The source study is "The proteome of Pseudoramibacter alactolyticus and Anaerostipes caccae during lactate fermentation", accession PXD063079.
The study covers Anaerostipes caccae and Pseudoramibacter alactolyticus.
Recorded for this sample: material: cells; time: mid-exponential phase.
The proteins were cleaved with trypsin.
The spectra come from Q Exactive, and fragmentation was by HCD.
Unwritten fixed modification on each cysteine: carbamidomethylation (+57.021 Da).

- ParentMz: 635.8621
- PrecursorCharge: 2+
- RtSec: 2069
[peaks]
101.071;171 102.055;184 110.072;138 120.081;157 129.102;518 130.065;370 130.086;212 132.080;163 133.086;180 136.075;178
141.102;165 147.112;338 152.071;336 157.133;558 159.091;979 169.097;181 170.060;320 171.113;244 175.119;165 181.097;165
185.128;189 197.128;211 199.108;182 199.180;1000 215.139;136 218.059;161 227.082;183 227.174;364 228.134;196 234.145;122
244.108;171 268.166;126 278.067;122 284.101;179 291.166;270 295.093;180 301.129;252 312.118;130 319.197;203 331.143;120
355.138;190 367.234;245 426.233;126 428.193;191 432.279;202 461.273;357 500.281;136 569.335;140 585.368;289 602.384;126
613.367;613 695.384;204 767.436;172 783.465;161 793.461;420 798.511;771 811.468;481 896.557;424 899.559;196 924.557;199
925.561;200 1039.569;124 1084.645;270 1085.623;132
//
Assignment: WGGATPVAVITAK [99%]
Formula: C59H95N15O16; Calculated mass: 1269.7081 Da; Precursor mass error: +1.2 ppm; Cleavages seen: 9 of 12; Protein: G5 domain protein (HMP0721_0569, E6MEY6); Location: 550-562; Observed mass: 1269.710 Da; Order not fixed by the main ion series: P6-V7, A8-V9, T11-A12
Assigned peaks: y_1 at 147.112 | y_3 at 319.197 | y_4 at 432.279 | y_6 at 602.384 | y_8 at 798.511 | y_9 at 899.559 | y_12 at 1084.645 | b_2 at 244.108 | b_3 at 301.129 | y_1-H2O at 129.102 | y_1-NH3 at 130.086 | y_6-NH3 at 585.368 | internal PVA at 268.166 | internal PVAV at 367.234 | imm W at 159.091